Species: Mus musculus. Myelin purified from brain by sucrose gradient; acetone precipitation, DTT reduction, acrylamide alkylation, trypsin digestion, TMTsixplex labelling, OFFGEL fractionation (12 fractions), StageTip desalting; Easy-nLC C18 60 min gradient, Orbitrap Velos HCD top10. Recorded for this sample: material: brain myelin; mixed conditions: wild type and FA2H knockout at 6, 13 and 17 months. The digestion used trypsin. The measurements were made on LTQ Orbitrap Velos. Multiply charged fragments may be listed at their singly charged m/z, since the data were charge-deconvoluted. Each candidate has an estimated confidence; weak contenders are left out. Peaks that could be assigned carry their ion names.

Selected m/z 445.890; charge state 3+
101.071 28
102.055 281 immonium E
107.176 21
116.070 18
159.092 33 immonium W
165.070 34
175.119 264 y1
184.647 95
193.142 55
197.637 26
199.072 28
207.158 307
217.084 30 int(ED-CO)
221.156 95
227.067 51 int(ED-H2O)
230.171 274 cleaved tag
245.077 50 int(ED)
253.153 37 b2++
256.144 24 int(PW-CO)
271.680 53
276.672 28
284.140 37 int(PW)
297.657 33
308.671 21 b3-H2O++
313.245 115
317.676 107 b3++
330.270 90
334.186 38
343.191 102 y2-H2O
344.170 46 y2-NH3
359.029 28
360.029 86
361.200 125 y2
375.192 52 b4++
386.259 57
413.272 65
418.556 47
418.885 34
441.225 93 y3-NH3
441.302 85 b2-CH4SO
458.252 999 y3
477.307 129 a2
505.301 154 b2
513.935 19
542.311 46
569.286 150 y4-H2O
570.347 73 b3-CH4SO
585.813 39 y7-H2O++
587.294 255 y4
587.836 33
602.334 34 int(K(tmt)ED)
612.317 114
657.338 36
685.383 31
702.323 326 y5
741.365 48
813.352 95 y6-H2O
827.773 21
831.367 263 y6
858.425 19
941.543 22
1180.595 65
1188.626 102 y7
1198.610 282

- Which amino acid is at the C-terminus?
  Arginine, written R.

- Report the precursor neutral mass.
  In daltons, 1334.648, from (m/z − 1.00728) × 3.

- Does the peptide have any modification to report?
  Yes. Modification list: oxidation on M1 and a TMT 6/10/11-plex tag on K2.

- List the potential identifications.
  M(ox)K(tmt)EDEPWR
ID confidence: almost certain
Lower-ranked matches: nothing close

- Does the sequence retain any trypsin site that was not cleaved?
  The chain stayed uncut after K2, which makes 1.